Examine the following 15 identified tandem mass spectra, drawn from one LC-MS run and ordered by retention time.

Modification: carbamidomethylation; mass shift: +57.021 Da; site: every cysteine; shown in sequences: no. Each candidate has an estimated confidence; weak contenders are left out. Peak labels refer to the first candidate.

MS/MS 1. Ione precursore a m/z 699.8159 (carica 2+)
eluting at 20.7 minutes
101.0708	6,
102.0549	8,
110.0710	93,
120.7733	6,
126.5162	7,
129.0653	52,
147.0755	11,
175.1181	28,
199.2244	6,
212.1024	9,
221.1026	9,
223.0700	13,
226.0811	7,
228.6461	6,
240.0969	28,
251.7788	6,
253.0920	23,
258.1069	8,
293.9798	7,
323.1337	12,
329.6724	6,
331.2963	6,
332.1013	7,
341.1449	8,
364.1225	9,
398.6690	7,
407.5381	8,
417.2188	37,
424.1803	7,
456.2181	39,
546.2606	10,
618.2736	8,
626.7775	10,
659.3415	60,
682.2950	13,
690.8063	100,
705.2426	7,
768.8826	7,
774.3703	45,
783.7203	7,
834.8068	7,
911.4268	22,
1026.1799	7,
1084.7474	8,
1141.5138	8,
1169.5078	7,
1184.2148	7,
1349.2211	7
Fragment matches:
690.8063: precursor-H2O++
110.0710: imm. H
659.3415: y5
774.3703: y6
456.2181: y7++
417.2188: y3
175.1181: y1
240.0969: b2-H2O
253.0920: int HD
911.4268: y7
626.7775: y10-NH3++
546.2606: y4
1141.5138: y9
258.1069: b2
102.0549: a1
341.1449: b3-H2O
101.0708: imm. Q
Sequence: EQTEHDLENQR, 99%
PTMs: none
Calculated monoisotopic mass: 1397.6171 Da
Intensity explained: 65%
Bond coverage: 7 of 10
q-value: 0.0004
Species: Brugia malayi
Neutral mass: 1397.617 Da

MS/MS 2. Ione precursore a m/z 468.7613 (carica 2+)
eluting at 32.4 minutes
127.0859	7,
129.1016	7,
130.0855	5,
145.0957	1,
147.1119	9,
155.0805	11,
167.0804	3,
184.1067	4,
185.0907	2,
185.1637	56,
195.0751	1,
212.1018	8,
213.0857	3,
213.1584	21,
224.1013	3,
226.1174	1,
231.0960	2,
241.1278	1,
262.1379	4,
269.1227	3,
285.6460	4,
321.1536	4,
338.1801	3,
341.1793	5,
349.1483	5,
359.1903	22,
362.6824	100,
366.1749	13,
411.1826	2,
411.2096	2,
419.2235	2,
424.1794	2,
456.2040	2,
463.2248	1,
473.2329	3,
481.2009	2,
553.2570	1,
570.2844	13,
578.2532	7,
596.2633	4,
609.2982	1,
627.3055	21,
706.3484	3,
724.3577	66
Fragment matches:
362.6824: y7++
724.3577: y7
185.1637: a2
359.1903: y3
627.3055: y6
213.1584: b2
570.2844: y5
366.1749: int PGPN
155.0805: int PG
147.1119: y1
212.1018: int PN
578.2532: int PGPNPD
129.1016: y1-H2O
127.0859: int PG-CO
130.0855: y1-NH3
341.1793: y3-H2O
262.1379: y2
285.6460: y5++
184.1067: int PN-CO
213.0857: int PD
706.3484: y7-H2O
269.1227: int GPN
473.2329: y4
419.2235: y8++
185.0907: int PD-CO
424.1794: int PNPD
456.2040: y4-NH3
609.2982: y6-H2O
553.2570: y5-NH3
463.2248: int PGPNP
Sequence: VLPGPNPDK, 99%
PTMs: none
Calculated monoisotopic mass: 935.5076 Da
Intensity explained: 92%
Bond coverage: 8 of 8
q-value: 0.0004
Species: Brugia malayi
Neutral mass: 935.508 Da

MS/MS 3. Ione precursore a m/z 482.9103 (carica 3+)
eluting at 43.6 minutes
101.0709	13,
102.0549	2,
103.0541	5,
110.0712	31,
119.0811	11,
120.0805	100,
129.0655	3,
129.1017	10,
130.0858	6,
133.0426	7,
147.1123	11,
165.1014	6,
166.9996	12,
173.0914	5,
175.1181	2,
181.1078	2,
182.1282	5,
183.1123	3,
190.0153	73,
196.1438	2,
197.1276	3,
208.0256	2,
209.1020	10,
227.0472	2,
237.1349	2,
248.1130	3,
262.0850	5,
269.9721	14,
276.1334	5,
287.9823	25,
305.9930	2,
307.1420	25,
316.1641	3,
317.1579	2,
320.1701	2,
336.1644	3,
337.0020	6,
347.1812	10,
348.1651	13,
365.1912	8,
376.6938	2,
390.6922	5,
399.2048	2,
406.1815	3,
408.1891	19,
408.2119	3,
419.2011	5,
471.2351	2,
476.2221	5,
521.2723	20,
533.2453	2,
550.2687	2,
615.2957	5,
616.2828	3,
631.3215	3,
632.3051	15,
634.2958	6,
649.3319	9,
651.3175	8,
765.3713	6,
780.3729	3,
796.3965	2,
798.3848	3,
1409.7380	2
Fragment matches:
120.0805: imm. F
110.0712: imm. H
307.1420: y2
521.2723: y4
408.1891: y3
632.3051: y5-NH3
101.0709: a1
348.1651: b3-NH3
147.1123: y1
129.1017: y1-H2O
209.1020: int HA
347.1812: b3-H2O
649.3319: y5
651.3175: b7
365.1912: b3
133.0426: imm. C(cam)
634.2958: b7-NH3
130.0858: y1-NH3
419.2011: b4-NH3
262.0850: int TC
476.2221: b5-NH3
390.6922: b8-H2O++
276.1334: int FQ
631.3215: y5-H2O
798.3848: b8
316.1641: y5-H2O++
780.3729: b8-H2O
129.0655: int AG
317.1579: b7-H2O++
796.3965: y6
533.2453: b6-NH3
181.1078: int HA-CO
550.2687: b6
237.1349: int VH
Sequence: QVHAGGTFQLTCK, 99%
PTMs: only the fixed ones
Calculated monoisotopic mass: 1445.7085 Da
Intensity explained: 63%
Bond coverage: 8 of 12
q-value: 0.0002
Neutral mass: 1445.709 Da

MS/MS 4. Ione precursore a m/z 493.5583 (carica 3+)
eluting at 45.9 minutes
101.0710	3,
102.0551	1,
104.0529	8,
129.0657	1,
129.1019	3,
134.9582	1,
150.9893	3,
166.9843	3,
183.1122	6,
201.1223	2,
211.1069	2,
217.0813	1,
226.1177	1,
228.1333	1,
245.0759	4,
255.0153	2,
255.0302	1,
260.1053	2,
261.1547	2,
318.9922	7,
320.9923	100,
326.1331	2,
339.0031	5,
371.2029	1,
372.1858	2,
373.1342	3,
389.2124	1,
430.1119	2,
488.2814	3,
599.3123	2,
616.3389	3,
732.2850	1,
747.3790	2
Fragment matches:
104.0529: imm. M
616.3389: y5
488.2814: y4
129.1019: y1-H2O
101.0710: imm. Q
372.1858: y3-NH3
211.1069: b2-H2O
261.1547: y2
747.3790: y6
599.3123: y5-NH3
201.1223: a2
326.1331: b3-H2O
371.2029: y3-H2O
389.2124: y3
102.0551: a1
732.2850: b6
Sequence: EVDEQMMQVQNK, 90%
PTMs: none
Calculated monoisotopic mass: 1477.6541 Da
Intensity explained: 21%
Bond coverage: 5 of 11
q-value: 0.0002
Neutral mass: 1477.653 Da

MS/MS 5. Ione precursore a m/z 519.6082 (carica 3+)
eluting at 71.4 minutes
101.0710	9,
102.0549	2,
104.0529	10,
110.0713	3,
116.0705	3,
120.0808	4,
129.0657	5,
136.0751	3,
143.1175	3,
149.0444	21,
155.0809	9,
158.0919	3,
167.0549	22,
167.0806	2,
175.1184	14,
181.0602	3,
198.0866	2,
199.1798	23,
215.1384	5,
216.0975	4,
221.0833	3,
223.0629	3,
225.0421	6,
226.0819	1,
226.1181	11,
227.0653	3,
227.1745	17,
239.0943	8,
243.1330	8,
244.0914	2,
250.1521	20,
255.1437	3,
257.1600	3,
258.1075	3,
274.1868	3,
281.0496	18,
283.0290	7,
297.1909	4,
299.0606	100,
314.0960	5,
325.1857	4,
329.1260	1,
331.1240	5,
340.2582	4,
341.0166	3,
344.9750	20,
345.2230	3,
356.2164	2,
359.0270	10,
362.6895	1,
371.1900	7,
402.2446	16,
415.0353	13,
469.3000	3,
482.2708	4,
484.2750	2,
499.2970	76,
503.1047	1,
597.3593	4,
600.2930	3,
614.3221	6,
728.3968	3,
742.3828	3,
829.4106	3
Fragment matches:
499.2970: y5
199.1798: a2
250.1521: y5++
227.1745: b2
402.2446: y4
175.1184: y1
226.1181: int PGA
104.0529: imm. M
101.0710: imm. Q
371.1900: int LEQ
614.3221: y6
331.1240: int SQD
325.1857: int PGAV
340.2582: b3
597.3593: b5
482.2708: y5-NH3
158.0919: y1-NH3
829.4106: y8
274.1868: y2
742.3828: y7
345.2230: y3
728.3968: b6
257.1600: y2-NH3
469.3000: b4
356.2164: int LLE
484.2750: int LLEQ
102.0549: imm. E
362.6895: y7-H2O++
Sequence: LLLEQMSQDPGAVR, 99%
PTMs: none
Calculated monoisotopic mass: 1555.8028 Da
Intensity explained: 45%
Bond coverage: 12 of 13
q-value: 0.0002
Species: Brugia malayi
Neutral mass: 1555.803 Da

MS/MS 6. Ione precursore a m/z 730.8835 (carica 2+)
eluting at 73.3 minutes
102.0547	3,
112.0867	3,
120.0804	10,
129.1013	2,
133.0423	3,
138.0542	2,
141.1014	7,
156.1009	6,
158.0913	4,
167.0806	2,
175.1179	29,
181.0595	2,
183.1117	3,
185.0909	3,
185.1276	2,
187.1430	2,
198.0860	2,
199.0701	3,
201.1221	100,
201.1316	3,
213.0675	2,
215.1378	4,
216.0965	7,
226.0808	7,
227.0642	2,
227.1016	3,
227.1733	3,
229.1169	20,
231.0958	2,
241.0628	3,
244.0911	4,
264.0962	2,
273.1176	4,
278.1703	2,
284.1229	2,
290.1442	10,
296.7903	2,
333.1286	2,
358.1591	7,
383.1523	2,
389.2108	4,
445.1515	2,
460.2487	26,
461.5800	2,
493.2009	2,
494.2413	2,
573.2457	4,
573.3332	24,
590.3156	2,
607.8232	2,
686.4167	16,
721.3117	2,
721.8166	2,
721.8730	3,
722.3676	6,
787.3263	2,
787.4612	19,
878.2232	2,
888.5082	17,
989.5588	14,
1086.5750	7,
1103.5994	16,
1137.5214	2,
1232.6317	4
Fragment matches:
201.1221: a2
175.1179: y1
460.2487: y4
573.3332: y5
229.1169: b2
787.4612: y7
888.5082: y8
686.4167: y6
1103.5994: y10
989.5588: y9
290.1442: y2
216.0965: int NT
358.1591: b3
1086.5750: y10-NH3
226.0808: int EN-H2O
722.3676: precursor-NH3++
273.1176: y2-NH3
158.0913: y1-NH3
215.1378: int TL
244.0911: int EN
573.2457: b5
1232.6317: y11
389.2108: y3
721.8730: precursor-H2O++
112.0867: imm. R-NH3
102.0547: imm. E
227.1733: int LI
187.1430: int TL-CO
198.0860: int NT-H2O
185.1276: int IA
607.8232: y11-H2O++
Sequence: DIENTTTLIAVDR, 99%
PTMs: none
Calculated monoisotopic mass: 1459.7518 Da
Intensity explained: 81%
Bond coverage: 11 of 12
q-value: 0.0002
Species: Brugia malayi
Neutral mass: 1459.752 Da

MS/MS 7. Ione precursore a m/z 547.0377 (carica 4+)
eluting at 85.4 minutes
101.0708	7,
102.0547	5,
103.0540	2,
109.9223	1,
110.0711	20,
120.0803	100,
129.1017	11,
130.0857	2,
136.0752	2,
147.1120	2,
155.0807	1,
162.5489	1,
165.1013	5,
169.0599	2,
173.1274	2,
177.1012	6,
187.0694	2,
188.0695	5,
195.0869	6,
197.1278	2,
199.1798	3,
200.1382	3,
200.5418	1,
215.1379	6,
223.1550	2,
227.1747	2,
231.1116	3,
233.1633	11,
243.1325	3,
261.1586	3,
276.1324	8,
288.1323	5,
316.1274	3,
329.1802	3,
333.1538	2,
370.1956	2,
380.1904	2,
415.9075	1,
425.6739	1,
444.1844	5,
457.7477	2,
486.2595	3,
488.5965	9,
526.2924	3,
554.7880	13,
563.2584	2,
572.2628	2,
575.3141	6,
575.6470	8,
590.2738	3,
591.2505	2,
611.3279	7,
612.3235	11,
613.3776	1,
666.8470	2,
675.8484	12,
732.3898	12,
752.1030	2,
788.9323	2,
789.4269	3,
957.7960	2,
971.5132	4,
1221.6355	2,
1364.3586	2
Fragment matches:
120.0803: imm. F
110.0711: imm. H
554.7880: y10++
675.8484: y12++
732.3898: y13++
233.1633: int FL-CO
129.1017: y1-H2O
488.5965: y13+++
575.6470: y15+++ M+1
276.1324: int FQ
611.3279: y11++
101.0708: imm. Q
575.3141: y15+++
195.0869: int HG
215.1379: int LE-CO
444.1844: b4-H2O
102.0547: a1
971.5132: y9
590.2738: y5
200.1382: y2-H2O
316.1274: b3-H2O
329.1802: y3-NH3
486.2595: y9++
243.1325: int LE
261.1586: int FL
526.2924: y14+++
789.4269: b14-H2O++
199.1798: int LL-CO
666.8470: y12-H2O++
333.1538: int GFQ
457.7477: y8++
130.0857: y1-NH3
147.1120: y1
227.1747: int LL
591.2505: b5-H2O
1221.6355: y11
169.0599: b2-H2O
788.9323: y14++
380.1904: int EIH
197.1278: int PV
187.0694: b2
370.1956: y10+++
572.2628: y5-H2O
155.0807: int GP
Sequence: EGFQFLLEIHGPVKEDQAK, 99%
PTMs: none
Calculated monoisotopic mass: 2184.1215 Da
Intensity explained: 84%
Bond coverage: 11 of 18
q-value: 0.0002
Neutral mass: 2184.122 Da

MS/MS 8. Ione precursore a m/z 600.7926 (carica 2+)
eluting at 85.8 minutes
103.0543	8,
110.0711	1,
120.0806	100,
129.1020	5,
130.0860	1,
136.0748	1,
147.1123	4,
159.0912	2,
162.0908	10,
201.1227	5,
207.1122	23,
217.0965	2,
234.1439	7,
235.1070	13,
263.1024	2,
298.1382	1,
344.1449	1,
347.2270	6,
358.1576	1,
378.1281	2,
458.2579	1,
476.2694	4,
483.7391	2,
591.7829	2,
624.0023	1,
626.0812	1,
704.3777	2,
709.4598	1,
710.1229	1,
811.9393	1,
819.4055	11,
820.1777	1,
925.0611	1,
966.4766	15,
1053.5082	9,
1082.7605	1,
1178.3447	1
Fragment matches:
120.0806: imm. F
207.1122: a2
966.4766: y8
235.1070: b2
819.4055: y7
1053.5082: y9
234.1439: y2
347.2270: y3
129.1020: y1-H2O
201.1227: int LS
147.1123: y1
476.2694: y4
263.1024: int FD
378.1281: int FDD
591.7829: precursor-H2O++
483.7391: y8++
217.0965: b2-H2O
704.3777: y6
458.2579: y4-H2O
358.1576: int DIE
130.0860: y1-NH3
344.1449: int DDI
Sequence: FSFDDIELSK, 99%
PTMs: none
Calculated monoisotopic mass: 1199.5710 Da
Intensity explained: 86%
Bond coverage: 8 of 9
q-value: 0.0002
Species: Brugia malayi
Neutral mass: 1199.571 Da

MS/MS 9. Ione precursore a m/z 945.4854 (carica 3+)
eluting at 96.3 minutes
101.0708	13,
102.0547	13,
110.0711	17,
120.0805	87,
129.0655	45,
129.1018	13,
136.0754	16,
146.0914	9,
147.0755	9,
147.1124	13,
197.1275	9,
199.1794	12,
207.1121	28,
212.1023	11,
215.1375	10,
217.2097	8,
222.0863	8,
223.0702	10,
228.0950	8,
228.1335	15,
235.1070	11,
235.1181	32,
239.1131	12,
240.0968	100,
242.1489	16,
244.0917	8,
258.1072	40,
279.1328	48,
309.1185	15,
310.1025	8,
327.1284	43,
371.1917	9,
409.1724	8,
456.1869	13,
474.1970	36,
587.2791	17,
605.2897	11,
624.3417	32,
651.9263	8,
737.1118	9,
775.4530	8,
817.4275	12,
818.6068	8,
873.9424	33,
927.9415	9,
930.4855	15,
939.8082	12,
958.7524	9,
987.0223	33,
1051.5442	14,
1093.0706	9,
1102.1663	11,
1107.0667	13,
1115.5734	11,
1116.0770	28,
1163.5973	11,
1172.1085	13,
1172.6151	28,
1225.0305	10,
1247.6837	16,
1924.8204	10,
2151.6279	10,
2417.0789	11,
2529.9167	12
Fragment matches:
240.0968: b2-H2O
120.0805: imm. F
327.1284: b3-H2O
258.1072: b2
474.1970: b4-H2O
873.9424: y14++
987.0223: y16++
624.3417: y10++
235.1181: int PH
1116.0770: y18++ M+1
207.1121: int SF-CO
1172.6151: y19++ M+1
587.2791: b5-H2O
110.0711: imm. H
1247.6837: y10
242.1489: int LQ
930.4855: y15++
228.1335: int LN
1051.5442: y17++
1172.1085: y19++
102.0547: a1
1107.0667: y18-NH3++
129.1018: y1-H2O
147.1124: y1
101.0708: imm. Q
939.8082: precursor-NH3+++
1115.5734: y18++
1163.5973: y19-NH3++
605.2897: b5
235.1070: int SF
371.1917: int LQE
244.0917: int NE
Sequence: EQSFLQELLNEQQPHQQLQQQLK, 90%
PTMs: none
Calculated monoisotopic mass: 2833.4359 Da
Intensity explained: 66%
Bond coverage: 9 of 22
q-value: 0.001
Species: Brugia malayi
Neutral mass: 2833.434 Da

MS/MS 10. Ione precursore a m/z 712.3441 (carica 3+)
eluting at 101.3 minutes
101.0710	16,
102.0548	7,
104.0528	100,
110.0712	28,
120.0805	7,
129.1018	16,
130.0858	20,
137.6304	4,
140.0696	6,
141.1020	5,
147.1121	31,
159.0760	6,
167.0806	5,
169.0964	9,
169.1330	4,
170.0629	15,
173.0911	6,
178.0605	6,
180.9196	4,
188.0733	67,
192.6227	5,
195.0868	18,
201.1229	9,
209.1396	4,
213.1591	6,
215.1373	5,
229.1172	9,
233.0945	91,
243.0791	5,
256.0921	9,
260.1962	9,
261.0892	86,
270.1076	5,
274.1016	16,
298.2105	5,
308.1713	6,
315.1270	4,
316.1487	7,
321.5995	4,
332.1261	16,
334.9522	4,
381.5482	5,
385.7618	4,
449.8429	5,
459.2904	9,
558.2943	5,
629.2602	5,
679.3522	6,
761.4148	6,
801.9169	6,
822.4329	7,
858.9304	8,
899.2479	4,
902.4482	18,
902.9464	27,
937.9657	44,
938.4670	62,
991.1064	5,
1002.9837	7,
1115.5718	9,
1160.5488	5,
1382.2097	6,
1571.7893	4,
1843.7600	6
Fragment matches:
104.0528: imm. M
233.0945: a2
261.0892: b2
938.4670: y17++ M+1
937.9657: y17++
147.1121: y1
110.0712: imm. H
902.9464: y16++ M+1
130.0858: y1-NH3
902.4482: y16++
195.0868: int GH
332.1261: b3
274.1016: int ASD
129.1018: y1-H2O
101.0710: imm. Q
1115.5718: y10
260.1962: y2
201.1229: int VT
459.2904: y4
256.0921: int ASD-H2O
229.1172: int DL
858.9304: y15++
316.1487: int SDL
102.0548: imm. E
120.0805: imm. F
822.4329: y7
308.1713: int IGH
159.0760: int AS
679.3522: y12++
558.2943: y10++
629.2602: b6-H2O
243.0791: b2-H2O
315.1270: int DQA
Sequence: MEASDLMEIGHVTFDQALK, 99%
PTMs: none
Calculated monoisotopic mass: 2134.0075 Da
Intensity explained: 76%
Bond coverage: 9 of 18
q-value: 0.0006
Species: Brugia malayi
Neutral mass: 2134.010 Da

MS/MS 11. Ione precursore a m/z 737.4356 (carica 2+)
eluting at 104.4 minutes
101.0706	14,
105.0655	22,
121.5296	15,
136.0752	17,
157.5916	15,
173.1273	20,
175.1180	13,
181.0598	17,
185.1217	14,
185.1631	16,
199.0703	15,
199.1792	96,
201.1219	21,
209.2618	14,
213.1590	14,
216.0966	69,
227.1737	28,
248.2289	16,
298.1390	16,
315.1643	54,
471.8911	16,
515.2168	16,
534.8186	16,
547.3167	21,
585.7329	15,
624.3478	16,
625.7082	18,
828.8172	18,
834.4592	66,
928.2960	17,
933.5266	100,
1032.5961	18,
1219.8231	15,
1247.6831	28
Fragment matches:
933.5266: y9
199.1792: a2
216.0966: int SQ
834.4592: y8
315.1643: int SQV
1247.6831: y12
227.1737: b2
547.3167: y5
201.1219: int IS
173.1273: int IS-CO
1032.5961: y10
624.3478: y12++
101.0706: imm. Q
175.1180: y1
Sequence: LISQVVSSITASLR, 90%
PTMs: none
Calculated monoisotopic mass: 1472.8562 Da
Intensity explained: 64%
Bond coverage: 6 of 13
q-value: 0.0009
Neutral mass: 1472.857 Da

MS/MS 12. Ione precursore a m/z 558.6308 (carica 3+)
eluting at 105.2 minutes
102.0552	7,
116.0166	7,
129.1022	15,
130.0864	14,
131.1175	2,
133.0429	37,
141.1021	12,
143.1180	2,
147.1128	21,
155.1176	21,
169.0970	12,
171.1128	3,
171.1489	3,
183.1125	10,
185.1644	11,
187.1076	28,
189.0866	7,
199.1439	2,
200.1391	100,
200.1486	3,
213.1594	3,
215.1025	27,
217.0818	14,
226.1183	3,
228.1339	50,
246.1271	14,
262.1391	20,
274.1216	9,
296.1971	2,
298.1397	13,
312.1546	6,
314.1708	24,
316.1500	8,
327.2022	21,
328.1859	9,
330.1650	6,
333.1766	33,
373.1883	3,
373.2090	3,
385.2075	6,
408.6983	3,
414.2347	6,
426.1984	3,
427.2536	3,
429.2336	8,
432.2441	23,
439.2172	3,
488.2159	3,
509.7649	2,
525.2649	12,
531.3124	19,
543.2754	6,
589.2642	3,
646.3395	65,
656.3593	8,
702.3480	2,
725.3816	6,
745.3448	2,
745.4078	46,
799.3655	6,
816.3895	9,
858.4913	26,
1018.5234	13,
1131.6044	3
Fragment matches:
200.1391: a2
646.3395: y6
228.1339: b2
745.4078: y7
133.0429: imm. C(cam)
333.1766: y3
187.1076: int VS
215.1025: int VD
858.4913: y8
314.1708: int VDV
432.2441: y4
147.1128: y1
327.2022: b3
262.1391: y2
531.3124: y5
129.1022: y1-H2O
217.0818: int SE
246.1271: int LC-CO
130.0864: y1-NH3
1018.5234: y9
525.2649: b5-H2O
169.0970: int VS-H2O
185.1644: int IV-CO
274.1216: int LC
328.1859: int LVD
816.3895: b7
316.1500: y3-NH3
429.2336: int IVSE
656.3593: b6
189.0866: int SE-CO
102.0552: imm. E
330.1650: int SEL
414.2347: b4
543.2754: b5
312.1546: int SEL-H2O
385.2075: int DVVA
799.3655: b7-NH3
373.2090: y7++
1131.6044: y10
488.2159: int CLVD
213.1594: int IV
373.1883: int CLV
171.1489: int VV-CO
427.2536: int LVDV
171.1128: int VA
199.1439: int VV
143.1180: int VA-CO
509.7649: y9++
Sequence: NIVSELCLVDVVADK, 99%
PTMs: only the fixed ones
Calculated monoisotopic mass: 1672.8706 Da
Intensity explained: 89%
Bond coverage: 13 of 14
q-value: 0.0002
Species: Brugia malayi
Neutral mass: 1672.871 Da

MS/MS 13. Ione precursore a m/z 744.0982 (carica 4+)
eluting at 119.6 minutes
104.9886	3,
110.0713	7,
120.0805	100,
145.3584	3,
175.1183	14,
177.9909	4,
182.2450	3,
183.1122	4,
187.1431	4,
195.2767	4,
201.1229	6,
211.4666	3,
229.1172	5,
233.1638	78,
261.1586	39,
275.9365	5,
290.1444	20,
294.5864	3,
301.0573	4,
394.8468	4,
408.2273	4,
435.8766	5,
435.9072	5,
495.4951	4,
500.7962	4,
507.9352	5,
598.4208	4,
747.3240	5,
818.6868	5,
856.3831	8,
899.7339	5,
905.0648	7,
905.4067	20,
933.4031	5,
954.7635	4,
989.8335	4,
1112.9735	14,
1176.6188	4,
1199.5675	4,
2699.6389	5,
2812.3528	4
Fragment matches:
120.0805: imm. F
233.1638: a2
261.1586: b2
290.1444: y2
905.4067: y22+++ M+1
175.1183: y1
1112.9735: y18++
905.0648: y22+++
110.0713: imm. H
201.1229: int LS
747.3240: y6
933.4031: y7
229.1172: int LD
408.2273: b3
183.1122: int LS-H2O
Sequence: LFFLDLSNFGDHYKDEVWDNLDDR, 90%
PTMs: none
Calculated monoisotopic mass: 2972.3617 Da
Intensity explained: 75%
Bond coverage: 7 of 23
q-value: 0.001
Neutral mass: 2972.364 Da

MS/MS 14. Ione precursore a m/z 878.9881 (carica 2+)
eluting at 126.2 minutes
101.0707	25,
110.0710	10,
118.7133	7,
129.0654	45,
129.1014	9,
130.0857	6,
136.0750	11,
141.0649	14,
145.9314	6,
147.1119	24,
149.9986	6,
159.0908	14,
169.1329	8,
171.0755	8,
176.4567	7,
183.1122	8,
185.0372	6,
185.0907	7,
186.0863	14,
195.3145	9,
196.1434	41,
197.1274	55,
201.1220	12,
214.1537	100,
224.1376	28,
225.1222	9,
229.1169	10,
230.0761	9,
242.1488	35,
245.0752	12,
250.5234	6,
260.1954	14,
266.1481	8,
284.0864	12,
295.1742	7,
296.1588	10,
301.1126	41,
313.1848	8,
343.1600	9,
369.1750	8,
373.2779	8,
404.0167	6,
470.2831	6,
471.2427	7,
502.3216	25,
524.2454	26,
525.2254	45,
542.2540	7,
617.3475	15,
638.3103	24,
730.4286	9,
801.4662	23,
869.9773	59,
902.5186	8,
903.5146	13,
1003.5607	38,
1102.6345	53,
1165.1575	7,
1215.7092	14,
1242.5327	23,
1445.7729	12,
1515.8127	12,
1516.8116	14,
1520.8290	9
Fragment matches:
214.1537: a2
869.9773: precursor-H2O++
1102.6345: y10
525.2254: b5-NH3
301.1126: int AND
1003.5607: y9
242.1488: b2
224.1376: b2-H2O
524.2454: b5-H2O
502.3216: y4
101.0707: a1
638.3103: b6-NH3
147.1119: y1
801.4662: y7
617.3475: y5
260.1954: y2
1516.8116: y14 M+1
1215.7092: y11
186.0863: int AN
201.1220: int VT
1515.8127: y14
245.0752: int DE
229.1169: int DI
296.1588: b3-NH3
225.1222: b2-NH3
129.1014: y1-H2O
230.0761: int ND
343.1600: int NDI
730.4286: y6
183.1122: int VT-H2O
902.5186: y8
373.2779: y3
313.1848: b3
542.2540: b5
471.2427: int LDEI
295.1742: b3-H2O
130.0857: y1-NH3
Sequence: QIANDIVTTALDEIIK, 99%
PTMs: none
Calculated monoisotopic mass: 1755.9618 Da
Intensity explained: 68%
Bond coverage: 13 of 15
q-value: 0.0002
Species: Brugia malayi
Neutral mass: 1755.962 Da

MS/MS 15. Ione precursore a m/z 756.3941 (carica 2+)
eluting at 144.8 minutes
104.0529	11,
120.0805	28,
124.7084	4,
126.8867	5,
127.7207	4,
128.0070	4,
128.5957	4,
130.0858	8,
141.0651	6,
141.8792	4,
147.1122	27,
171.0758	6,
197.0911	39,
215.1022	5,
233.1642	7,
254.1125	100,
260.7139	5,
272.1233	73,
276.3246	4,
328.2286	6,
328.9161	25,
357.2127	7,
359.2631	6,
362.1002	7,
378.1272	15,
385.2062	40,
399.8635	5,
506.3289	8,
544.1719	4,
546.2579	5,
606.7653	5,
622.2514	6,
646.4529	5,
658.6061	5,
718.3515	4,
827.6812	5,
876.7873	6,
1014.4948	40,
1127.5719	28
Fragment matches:
254.1125: b3-H2O
272.1233: b3
385.2062: b4
1014.4948: y8
197.0911: b2-H2O
1127.5719: y9
120.0805: imm. F
147.1122: y1
378.1272: int FDD
104.0529: imm. M
130.0858: y1-NH3
506.3289: y4
357.2127: a4
362.1002: int DDM
359.2631: y3
215.1022: b2
Sequence: [+42.0106]-ATGILFDDMFLVK, 99%
PTMs: acetylation on the N-terminus
Calculated monoisotopic mass: 1510.7742 Da
Intensity explained: 77%
Bond coverage: 7 of 12
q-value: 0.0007
Neutral mass: 1510.774 Da

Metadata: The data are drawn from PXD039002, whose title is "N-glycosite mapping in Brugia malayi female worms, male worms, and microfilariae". The sample under study is from Brugia malayi. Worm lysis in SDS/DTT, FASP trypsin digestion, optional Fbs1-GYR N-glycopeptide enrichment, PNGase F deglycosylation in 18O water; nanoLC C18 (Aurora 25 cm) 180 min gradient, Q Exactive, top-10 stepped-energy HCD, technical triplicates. Conditions of this sample: material: whole worms; time: adult female; treatment: PNGase F deglycosylation in 18O water; extract: total tryptic peptides (no enrichment). Digest: trypsin. Measured on Q Exactive (HCD).